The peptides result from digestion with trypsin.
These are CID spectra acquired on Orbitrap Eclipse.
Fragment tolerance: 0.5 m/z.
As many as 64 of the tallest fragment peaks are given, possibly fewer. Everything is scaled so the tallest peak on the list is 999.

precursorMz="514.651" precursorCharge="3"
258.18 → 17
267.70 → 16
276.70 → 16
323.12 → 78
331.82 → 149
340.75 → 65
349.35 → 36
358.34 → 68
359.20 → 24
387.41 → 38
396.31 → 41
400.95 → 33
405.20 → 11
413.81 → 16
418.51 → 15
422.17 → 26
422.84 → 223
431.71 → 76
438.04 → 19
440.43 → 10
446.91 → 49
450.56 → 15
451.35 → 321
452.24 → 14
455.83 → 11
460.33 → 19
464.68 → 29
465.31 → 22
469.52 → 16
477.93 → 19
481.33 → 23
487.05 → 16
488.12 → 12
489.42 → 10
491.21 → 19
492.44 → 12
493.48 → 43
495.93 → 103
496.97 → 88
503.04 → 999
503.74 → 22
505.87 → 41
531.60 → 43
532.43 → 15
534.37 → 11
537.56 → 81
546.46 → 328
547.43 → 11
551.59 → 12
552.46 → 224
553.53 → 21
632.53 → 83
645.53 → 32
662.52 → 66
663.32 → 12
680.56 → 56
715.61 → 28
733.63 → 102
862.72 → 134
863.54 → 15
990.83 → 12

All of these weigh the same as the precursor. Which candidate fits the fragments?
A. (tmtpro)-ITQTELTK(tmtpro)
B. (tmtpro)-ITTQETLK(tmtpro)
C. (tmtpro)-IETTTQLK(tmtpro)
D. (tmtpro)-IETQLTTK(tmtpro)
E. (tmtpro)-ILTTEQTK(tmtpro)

The answer is E.

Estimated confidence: high
Fragment matches: 546.46 [b7++], 451.35 [y1], 552.46 [y2], 422.84 [b5-H2O++], 862.72 [b5], 495.93 [b6++], 733.63 [b4], 632.53 [b3], 537.56 [b7-H2O++], 358.34 [b4-H2O++], 662.52 [y3-H2O], 680.56 [y3], 446.91 [y5-H2O++], 531.60 [b2], 396.31 [y4-H2O++], 715.61 [b4-H2O], 553.53 [y2 13C], 532.43 [b2 13C], 863.54 [b5 13C], 452.24 [y1 13C], 663.32 [y3-H2O 13C]